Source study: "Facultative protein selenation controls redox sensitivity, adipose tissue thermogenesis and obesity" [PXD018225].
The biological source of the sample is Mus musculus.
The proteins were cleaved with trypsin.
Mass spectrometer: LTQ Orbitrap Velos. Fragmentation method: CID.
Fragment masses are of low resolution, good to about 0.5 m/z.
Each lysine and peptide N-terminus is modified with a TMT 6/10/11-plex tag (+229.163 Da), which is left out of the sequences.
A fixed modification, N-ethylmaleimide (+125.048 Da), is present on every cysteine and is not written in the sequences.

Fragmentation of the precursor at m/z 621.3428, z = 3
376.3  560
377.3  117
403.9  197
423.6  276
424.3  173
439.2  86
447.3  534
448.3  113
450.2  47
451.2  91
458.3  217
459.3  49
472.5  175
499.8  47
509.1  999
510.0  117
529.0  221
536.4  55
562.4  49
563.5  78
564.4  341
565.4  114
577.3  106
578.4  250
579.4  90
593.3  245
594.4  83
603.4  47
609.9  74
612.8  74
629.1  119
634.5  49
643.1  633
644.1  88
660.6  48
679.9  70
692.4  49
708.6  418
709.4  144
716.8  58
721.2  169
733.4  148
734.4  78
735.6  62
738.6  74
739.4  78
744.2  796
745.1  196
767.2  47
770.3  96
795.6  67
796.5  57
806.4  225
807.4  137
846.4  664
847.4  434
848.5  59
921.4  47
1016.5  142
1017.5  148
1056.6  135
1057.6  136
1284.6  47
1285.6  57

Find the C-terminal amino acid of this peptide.
Residue: lysine (K).

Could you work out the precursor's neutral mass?
Neutral mass: 1861.007 Da; formula: (m/z − 1.00728) × 3.

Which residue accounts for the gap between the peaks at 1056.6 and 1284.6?
Delta = 228.0; match: cysteine (C) with N-ethylmaleimide (residue mass 228.1).

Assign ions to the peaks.
376.3  y1
377.3  y1 isotope
403.9  y4++
423.6  b6++
447.3  y2
448.3  y2 isotope
472.5  b7++
499.8  y6-H2O++
509.1  y6++
529.0  b8++
562.4  b3
578.4  y3
579.4  y3 isotope
643.1  b9++
708.6  b10++
733.4  b5
734.4  b5 isotope
744.2  b11++
806.4  y4
807.4  y4 isotope
846.4  b6
847.4  b6 isotope
1016.5  y6
1056.6  b8
1284.6  b9

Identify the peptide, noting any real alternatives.
QGFGNLPICMAK
Confidence: almost certain, 99%
Lower-ranked matches: none

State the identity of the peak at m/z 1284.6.
What appears at m/z 1284.6 is b9, namely the first 9 residues (QGFGNLPIC), charge 1+.

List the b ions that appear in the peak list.
b3, b5, b6, b7, b8, b9, b10 and b11.

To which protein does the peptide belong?
C-1-tetrahydrofolate synthase, cytoplasmic (Mthfd1, Q922D8), residues 855 to 866; the same sequence is also encoded elsewhere (other genes: 1).

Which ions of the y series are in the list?
y1, y2, y3, y4 and y6.